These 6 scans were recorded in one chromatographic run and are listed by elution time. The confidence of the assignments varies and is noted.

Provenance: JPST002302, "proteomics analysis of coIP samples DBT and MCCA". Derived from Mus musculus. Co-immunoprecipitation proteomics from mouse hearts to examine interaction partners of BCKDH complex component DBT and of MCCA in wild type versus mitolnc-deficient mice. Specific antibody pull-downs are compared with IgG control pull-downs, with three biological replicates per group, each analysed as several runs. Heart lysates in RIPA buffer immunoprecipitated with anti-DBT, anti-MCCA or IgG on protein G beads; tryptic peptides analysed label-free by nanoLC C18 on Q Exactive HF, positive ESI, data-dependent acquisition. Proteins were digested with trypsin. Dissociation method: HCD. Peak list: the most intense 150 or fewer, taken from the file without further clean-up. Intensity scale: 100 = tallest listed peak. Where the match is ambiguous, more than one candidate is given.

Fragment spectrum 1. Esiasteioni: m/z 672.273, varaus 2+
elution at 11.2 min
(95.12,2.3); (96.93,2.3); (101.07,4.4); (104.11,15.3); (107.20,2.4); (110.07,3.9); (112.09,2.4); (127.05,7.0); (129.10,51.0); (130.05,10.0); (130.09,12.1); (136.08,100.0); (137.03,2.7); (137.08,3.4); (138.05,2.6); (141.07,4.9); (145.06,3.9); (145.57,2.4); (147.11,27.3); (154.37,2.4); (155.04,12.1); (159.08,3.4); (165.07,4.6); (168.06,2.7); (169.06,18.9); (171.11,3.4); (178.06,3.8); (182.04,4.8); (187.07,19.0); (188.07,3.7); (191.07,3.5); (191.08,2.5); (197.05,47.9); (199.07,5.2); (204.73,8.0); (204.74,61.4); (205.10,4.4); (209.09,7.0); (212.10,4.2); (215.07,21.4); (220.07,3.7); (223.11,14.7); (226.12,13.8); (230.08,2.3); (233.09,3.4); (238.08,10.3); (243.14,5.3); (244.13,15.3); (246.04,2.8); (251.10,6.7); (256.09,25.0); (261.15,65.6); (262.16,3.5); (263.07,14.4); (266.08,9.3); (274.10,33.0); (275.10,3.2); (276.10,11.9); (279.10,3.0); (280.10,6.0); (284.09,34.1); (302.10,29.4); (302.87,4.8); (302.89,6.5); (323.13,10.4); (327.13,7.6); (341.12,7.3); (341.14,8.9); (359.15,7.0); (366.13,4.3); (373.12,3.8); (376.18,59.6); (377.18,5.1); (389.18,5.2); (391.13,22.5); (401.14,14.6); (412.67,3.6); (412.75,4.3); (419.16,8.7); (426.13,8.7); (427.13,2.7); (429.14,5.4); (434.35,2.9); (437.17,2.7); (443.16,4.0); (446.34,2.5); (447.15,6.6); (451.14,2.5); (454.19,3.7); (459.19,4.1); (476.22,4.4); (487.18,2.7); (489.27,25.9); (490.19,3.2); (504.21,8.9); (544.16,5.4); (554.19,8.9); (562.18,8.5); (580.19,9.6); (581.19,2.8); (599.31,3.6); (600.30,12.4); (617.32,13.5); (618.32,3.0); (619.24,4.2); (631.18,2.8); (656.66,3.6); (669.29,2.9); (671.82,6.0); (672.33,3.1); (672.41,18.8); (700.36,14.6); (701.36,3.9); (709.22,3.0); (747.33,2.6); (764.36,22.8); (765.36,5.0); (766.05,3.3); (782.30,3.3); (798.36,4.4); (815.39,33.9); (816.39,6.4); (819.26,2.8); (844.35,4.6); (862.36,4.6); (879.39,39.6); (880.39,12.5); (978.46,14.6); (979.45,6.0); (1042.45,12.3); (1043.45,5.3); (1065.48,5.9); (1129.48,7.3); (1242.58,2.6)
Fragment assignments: 147.11 (y1 +K), 261.15 (y2 +N), 376.18 (y3 +D), 489.27 (y4 +I), 617.32 (y5 +Q), 764.36 (y6 +M(ox)), 879.39 (y7 +D), 1042.45 (y8 +Y), 1129.48 (y9 +S), 215.07 (b2 +(ac)-DG), 302.10 (b3 +S), 580.19 (b5 +YD), 129.10 (y1-H2O), 130.09 (y1-NH3), 243.14 (y2-H2O), 244.13 (y2-NH3), 359.15 (y3-NH3), 599.31 (y5-H2O), 600.30 (y5-NH3), 700.36 (y6-CH4SO), 747.33 (y6-NH3), 815.39 (y7-CH4SO), 862.36 (y7-NH3), 978.46 (y8-CH4SO), 1065.48 (y9-CH4SO), 197.05 (b2-H2O), 284.09 (b3-H2O), 447.15 (b4-H2O), 562.18 (b5-H2O), 709.22 (b6-H2O), 130.05 (a1), 187.07 (a2), 274.10 (a3), 127.05 (GS-H2O internal), 145.06 (GS internal), 223.11 (SY-CO internal), 230.08 (DN internal), 233.09 (SY-H2O internal), 251.10 (SY internal), 263.07 (DM(ox) internal), 276.10 (M(ox)Q internal), 279.10 (YD internal), 366.13 (SYD internal), 389.18 (M(ox)QI internal), 391.13 (DM(ox)Q internal), 426.13 (YDM(ox) internal), 504.21 (DM(ox)QI internal), 554.19 (YDM(ox)Q internal), 101.07 (Q immonium), 136.08 (Y immonium), 137.08 (Y immonium isotope), 262.16 (y2 isotope), 275.10 (a3 isotope), 377.18 (y3 isotope), 427.13 (YDM(ox) internal isotope), 581.19 (b5 isotope), 618.32 (y5 isotope), 701.36 (y6-CH4SO isotope), 765.36 (y6 isotope), 816.39 (y7-CH4SO isotope), 880.39 (y7 isotope), 979.45 (y8-CH4SO isotope), 1043.45 (y8 isotope)
Candidate: (ac)-DGSYDM(ox)QIDNK (0.85)
Protein: Methylcrotonoyl-CoA carboxylase subunit alpha, mitochondrial (Mccc1, Q99MR8) | Residues the ladder does not order: D1-G2

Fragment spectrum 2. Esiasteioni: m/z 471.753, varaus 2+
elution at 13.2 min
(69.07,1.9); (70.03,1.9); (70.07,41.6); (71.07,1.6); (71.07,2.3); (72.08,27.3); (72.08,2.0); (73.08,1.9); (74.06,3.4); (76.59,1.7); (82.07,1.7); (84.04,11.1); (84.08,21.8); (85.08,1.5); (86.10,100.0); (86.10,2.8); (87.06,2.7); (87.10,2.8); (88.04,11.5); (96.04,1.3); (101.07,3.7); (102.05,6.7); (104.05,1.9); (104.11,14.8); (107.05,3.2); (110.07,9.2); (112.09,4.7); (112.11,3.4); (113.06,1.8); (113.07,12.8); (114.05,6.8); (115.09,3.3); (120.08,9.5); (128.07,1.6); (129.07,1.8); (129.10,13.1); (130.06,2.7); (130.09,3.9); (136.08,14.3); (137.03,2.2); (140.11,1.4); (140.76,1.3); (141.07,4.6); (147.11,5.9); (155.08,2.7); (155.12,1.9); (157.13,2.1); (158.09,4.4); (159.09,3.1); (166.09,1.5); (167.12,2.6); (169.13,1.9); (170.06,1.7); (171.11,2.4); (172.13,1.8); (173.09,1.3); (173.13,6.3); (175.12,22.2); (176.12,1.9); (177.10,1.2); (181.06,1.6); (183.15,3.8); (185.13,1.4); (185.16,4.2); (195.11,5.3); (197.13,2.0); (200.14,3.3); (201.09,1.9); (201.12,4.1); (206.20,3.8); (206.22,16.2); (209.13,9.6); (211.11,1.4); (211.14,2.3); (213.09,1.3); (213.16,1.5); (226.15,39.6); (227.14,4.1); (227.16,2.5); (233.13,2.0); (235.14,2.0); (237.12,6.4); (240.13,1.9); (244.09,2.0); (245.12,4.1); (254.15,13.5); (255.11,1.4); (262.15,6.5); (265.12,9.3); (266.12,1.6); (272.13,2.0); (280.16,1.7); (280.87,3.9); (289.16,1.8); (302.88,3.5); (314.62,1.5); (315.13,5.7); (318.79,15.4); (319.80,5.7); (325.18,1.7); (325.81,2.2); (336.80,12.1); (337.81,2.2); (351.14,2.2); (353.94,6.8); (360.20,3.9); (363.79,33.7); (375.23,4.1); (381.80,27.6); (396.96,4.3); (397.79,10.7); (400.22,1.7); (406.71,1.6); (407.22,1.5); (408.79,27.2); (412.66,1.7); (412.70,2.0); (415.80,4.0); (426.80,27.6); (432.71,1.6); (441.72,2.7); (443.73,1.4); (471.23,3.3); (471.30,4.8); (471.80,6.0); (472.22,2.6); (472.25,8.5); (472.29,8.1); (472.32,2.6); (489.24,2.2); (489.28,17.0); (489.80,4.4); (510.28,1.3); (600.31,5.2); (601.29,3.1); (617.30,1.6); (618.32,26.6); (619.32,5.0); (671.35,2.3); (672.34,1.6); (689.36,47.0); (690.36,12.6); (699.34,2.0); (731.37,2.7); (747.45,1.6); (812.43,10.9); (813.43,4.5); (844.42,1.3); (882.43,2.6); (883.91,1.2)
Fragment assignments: 175.12 (y1 +R), 262.15 (y2 +S), 375.23 (y3 +I), 489.28 (y4 +N), 618.32 (y5 +E), 689.36 (y6 +A), 141.07 (b1 +(+26)-N), 254.15 (b2 +L), 325.18 (b3 +A), 158.09 (y1-NH3), 245.12 (y2-NH3), 600.31 (y5-H2O), 601.29 (y5-NH3), 671.35 (y6-H2O), 237.12 (b2-NH3), 113.07 (a1), 226.15 (a2), 315.13 (AEN internal), 84.04 (E-H2O immonium), 86.10 (L/I immonium), 87.06 (N immonium), 102.05 (E immonium), 112.09 (R-NH3 immonium), 87.10 (L/I immonium isotope), 176.12 (y1 isotope), 227.16 (a2 isotope), 619.32 (y5 isotope), 690.36 (y6 isotope)
Candidate: (+26)-NLAENISR (0.80)

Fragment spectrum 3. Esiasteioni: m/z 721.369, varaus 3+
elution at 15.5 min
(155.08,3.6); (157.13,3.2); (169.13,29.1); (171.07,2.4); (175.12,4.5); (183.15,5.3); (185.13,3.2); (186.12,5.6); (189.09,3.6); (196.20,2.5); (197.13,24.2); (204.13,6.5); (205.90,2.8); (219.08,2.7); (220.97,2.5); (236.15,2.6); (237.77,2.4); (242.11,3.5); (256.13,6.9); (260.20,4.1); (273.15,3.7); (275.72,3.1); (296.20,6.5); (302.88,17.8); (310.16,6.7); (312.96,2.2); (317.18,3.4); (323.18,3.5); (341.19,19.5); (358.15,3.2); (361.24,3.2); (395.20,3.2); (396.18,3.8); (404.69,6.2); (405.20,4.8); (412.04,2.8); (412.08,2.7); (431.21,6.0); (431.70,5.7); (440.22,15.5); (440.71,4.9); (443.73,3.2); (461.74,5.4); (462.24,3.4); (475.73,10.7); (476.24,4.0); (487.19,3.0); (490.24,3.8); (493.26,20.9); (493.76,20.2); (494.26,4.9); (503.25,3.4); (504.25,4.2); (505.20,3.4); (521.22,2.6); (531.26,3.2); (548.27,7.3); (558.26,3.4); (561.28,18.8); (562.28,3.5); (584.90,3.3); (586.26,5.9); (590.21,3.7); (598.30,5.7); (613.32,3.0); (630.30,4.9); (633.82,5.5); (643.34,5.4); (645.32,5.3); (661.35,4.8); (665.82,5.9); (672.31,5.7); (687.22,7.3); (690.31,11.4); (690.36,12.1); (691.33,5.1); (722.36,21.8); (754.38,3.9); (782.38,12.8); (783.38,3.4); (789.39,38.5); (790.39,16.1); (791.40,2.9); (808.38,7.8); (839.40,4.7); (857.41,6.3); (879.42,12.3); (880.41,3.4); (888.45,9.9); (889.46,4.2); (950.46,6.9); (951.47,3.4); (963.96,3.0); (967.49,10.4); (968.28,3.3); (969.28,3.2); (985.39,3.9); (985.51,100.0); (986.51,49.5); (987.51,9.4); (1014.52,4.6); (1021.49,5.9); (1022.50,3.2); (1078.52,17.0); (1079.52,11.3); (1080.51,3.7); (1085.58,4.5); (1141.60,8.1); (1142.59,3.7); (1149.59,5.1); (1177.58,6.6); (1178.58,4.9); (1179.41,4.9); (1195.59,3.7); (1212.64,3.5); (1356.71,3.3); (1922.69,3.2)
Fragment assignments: 204.13 (y2 +GK), 341.19 (y3 +H), 504.25 (y4 +Y), 561.28 (y5 +G), 690.31 (y6 +E), 789.39 (y7 +V), 395.20 (y7++), 888.45 (y8 +V), 985.51 (y9 +P), 493.26 (y9++), 1141.60 (y11 +GV), 1212.64 (y12 +A), 189.09 (b2 +ST), 548.27 (b5 +SK(cam)S), 661.35 (b6 +I), 808.38 (b7 +M(ox)), 404.69 (b7++), 879.42 (b8 +A), 440.22 (b8++), 950.46 (b9 +A), 475.73 (b9++), 1021.49 (b10 +A), 1078.52 (b11 +G), 1177.58 (b12 +V), 186.12 (y2-H2O), 323.18 (y3-H2O), 672.31 (y6-H2O), 967.49 (y9-H2O), 633.82 (y13-NH3++), 171.07 (b2-H2O), 643.34 (b6-H2O), 396.18 (b7-NH3++), 431.21 (b8-H2O++), 431.70 (b8-NH3++), 1014.52 (b11-CH4SO), 1149.59 (a12), 169.13 (VP-CO internal), 197.13 (VP internal), 219.08 (M(ox)A internal), 273.15 (SK(cam) internal), 296.20 (VPV internal), 358.15 (GYH internal), 487.19 (EGYH internal), 645.32 (PVVEGY internal), 405.20 (b7++ isotope), 440.71 (b8++ isotope), 476.24 (b9++ isotope), 493.76 (y9++ isotope), 494.26 (y9++ 2nd isotope), 562.28 (y5 isotope), 790.39 (y7 isotope), 791.40 (y7 2nd isotope), 889.46 (y8 isotope), 951.47 (b9 isotope), 986.51 (y9 isotope), 987.51 (y9 2nd isotope), 1022.50 (b10 isotope), 1079.52 (b11 isotope), 1080.51 (b11 2nd isotope), 1142.59 (y11 isotope), 1178.58 (b12 isotope)
Candidate: STSK(cam)SIM(ox)AAAGVPVVEGYHGK (0.70)

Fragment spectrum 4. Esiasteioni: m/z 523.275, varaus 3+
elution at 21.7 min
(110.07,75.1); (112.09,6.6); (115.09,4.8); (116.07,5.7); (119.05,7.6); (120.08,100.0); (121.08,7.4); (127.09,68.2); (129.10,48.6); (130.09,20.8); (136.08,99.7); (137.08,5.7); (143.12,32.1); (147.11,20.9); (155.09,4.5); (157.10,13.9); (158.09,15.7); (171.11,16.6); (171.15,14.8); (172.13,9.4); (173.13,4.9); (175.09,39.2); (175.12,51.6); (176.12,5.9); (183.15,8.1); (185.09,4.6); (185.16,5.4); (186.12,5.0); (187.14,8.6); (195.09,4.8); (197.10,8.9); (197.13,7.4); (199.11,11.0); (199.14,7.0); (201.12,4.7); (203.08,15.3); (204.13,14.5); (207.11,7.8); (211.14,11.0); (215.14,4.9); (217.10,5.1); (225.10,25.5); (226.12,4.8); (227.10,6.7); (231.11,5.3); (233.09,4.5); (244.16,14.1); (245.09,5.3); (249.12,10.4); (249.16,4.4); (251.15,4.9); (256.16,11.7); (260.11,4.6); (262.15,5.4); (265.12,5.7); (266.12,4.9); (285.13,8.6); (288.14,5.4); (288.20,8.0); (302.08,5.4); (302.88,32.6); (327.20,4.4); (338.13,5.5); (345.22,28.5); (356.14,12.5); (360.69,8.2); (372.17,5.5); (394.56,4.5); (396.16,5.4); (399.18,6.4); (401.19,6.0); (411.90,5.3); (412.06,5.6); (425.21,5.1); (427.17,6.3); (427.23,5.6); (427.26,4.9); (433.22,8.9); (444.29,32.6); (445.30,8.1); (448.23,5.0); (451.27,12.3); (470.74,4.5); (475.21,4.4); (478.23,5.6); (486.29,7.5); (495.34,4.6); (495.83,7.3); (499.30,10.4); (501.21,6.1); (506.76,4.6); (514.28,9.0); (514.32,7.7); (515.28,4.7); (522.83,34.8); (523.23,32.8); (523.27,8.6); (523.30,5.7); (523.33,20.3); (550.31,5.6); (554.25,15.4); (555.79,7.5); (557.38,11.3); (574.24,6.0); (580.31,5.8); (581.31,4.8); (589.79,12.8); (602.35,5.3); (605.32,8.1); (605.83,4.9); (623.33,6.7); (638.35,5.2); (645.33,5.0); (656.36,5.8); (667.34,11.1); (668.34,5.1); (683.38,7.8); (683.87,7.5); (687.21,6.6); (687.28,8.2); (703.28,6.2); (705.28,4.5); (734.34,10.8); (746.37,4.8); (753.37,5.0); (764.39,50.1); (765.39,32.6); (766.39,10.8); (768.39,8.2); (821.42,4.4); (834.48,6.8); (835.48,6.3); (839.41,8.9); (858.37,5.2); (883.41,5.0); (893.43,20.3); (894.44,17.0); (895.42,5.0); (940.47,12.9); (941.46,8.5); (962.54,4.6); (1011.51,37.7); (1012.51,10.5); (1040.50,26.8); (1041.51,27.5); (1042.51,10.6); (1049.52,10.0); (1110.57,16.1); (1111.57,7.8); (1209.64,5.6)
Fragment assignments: 147.11 (y1 +K), 204.13 (y2 +G), 839.41 (y8), 940.47 (y9 +T), 470.74 (y9++), 1011.51 (y10 +A), 1110.57 (y11 +V), 555.79 (y11++), 1209.64 (y12 +V), 605.32 (y12++), 203.08 (b2 +AM), 260.11 (b3 +G), 129.10 (y1-H2O), 130.09 (y1-NH3), 186.12 (y2-H2O), 764.39 (y7-H2O), 175.09 (a2), 605.83 (y12++ isotope), 765.39 (y7-H2O isotope), 766.39 (y7-H2O 2nd isotope), 941.46 (y9 isotope), 1012.51 (y10 isotope), 1111.57 (y11 isotope)
Candidate: AMGVVVATGVNTEIGK with a sodium ion in place of a proton (+21.982 Da) (unlocalised) (0.90)
Protein: Sarcoplasmic/endoplasmic reticulum calcium ATPase 2 (Atp2a2, O55143)

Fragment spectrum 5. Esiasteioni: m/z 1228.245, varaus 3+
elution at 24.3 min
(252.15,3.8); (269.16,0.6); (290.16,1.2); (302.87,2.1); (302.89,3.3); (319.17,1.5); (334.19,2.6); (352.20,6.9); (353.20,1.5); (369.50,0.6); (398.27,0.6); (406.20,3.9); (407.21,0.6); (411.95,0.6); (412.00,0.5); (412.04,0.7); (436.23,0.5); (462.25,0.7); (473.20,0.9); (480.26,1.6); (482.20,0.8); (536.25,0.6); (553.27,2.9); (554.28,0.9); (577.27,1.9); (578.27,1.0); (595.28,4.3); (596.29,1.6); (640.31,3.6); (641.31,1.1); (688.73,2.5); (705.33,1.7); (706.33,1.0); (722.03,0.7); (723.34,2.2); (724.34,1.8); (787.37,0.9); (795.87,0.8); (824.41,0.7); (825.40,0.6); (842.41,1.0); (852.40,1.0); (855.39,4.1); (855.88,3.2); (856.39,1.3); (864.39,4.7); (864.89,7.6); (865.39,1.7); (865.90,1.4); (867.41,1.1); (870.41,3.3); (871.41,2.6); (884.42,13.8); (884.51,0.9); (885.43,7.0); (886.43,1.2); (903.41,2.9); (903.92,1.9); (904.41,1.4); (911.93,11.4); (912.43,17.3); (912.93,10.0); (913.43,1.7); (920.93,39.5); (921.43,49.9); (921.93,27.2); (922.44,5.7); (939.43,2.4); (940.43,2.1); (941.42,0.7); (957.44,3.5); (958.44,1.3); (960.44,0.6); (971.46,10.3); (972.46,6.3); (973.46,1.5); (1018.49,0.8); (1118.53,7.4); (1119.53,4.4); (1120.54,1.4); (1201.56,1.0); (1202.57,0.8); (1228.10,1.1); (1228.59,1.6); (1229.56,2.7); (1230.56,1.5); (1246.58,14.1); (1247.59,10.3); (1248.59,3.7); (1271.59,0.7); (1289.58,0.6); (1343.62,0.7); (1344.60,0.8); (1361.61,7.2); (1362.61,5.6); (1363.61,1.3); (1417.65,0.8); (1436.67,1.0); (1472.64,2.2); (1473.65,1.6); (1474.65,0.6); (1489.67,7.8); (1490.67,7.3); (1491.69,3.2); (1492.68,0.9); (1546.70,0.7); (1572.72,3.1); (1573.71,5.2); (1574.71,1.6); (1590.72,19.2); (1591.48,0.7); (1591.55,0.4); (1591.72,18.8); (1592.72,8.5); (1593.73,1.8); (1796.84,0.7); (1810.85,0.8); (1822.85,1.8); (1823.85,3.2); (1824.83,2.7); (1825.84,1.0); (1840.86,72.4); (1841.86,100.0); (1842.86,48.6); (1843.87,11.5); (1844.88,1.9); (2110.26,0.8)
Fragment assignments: no ion series assigned
Candidate: none found

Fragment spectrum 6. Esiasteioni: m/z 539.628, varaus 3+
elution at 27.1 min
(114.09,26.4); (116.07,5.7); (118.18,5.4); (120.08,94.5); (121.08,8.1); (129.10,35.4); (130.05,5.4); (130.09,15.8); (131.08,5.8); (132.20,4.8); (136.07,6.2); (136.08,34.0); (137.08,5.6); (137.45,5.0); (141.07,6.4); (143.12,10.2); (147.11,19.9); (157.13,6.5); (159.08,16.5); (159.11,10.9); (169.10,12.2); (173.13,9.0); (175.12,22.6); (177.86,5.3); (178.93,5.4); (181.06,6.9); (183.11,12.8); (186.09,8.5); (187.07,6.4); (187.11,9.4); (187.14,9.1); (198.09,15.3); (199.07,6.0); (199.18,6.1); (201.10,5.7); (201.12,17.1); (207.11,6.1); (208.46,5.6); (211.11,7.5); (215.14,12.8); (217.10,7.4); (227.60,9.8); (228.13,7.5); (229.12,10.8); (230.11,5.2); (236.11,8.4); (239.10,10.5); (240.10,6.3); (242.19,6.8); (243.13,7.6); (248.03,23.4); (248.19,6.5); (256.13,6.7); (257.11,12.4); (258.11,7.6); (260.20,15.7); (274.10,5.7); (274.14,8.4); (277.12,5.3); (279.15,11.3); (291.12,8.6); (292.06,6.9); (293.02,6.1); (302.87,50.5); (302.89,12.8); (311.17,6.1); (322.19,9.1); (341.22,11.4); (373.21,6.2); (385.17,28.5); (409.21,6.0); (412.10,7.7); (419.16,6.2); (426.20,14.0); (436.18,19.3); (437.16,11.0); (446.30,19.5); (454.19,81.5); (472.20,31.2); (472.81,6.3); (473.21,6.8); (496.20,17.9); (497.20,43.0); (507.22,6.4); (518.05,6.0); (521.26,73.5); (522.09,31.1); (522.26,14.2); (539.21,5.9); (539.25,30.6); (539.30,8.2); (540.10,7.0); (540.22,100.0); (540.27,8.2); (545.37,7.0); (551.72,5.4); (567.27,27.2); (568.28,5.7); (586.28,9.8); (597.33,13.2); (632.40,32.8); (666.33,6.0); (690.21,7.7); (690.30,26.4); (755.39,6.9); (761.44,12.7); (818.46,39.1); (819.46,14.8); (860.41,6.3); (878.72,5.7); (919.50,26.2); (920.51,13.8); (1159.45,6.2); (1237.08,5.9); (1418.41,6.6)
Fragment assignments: 147.11 (y1 +K), 260.20 (y2 +I), 446.30 (y4 +SV), 545.37 (y5 +V), 632.40 (y6 +S), 761.44 (y7 +E), 818.46 (y8 +G), 919.50 (y9 +T), 257.11 (b2 +(ac)-VD), 385.17 (b3 +Q), 472.20 (b4 +S), 129.10 (y1-H2O), 130.09 (y1-NH3), 242.19 (y2-H2O), 215.14 (y4-NH3++), 239.10 (b2-H2O), 454.19 (b4-H2O), 567.27 (b5-H2O), 114.09 (a1), 229.12 (a2), 256.13 (SVS-H2O internal), 274.10 (GES internal), 274.14 (SVS internal), 373.21 (SVSV internal), 473.21 (b4 isotope), 568.28 (b5-H2O isotope), 819.46 (y8 isotope), 920.51 (y9 isotope)
Candidate: (ac)-VDQSILTGESVSVIK (0.85)
Residues the ladder does not order: V1-D2, S12-V13